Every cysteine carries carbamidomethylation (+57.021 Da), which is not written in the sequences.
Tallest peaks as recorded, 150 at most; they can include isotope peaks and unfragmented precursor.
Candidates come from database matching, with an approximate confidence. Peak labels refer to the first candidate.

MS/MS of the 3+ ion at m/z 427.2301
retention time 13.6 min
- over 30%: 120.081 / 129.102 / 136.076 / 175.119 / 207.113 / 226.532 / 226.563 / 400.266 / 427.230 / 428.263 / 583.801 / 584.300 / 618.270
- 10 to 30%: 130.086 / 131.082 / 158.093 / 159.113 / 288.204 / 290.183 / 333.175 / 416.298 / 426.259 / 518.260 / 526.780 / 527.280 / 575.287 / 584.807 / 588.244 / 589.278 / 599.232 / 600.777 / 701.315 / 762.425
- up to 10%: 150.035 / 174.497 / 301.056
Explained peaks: 175.119 y1 +R, 288.204 y2 +I, 416.298 y3 +K, 290.183 y4(2+) +Y, 526.780 y8(2+), 583.801 y9(2+) +N, 701.315 b6, 158.093 y1-17, 518.260 y8-17(2+), 575.287 y9-17(2+), 427.230 precursor(3+), 136.076 immonium Y, 527.280 y8(2+) 13C, 584.300 y9(2+) 13C, 584.807 y9(2+) 13C2
Likeliest peptide: INSRDDYKIR (confidence 0.99)
PTMs: none; Elemental formula: C54H90N18O18; Monoisotopic mass: 1278.6680 Da; Intensity explained: 43%; Bonds covered: 6 of 9; Source protein: Elongation factor 2 (FOMPIDRAFT_1023239, S8E972); Residues: 606-615; Observed mass: 1278.668 Da; Order not shown by the fragments: S3-D6

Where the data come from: Taxonomy: Fomitopsis pinicola. Enzyme: trypsin. Measured on Orbitrap Exploris 480.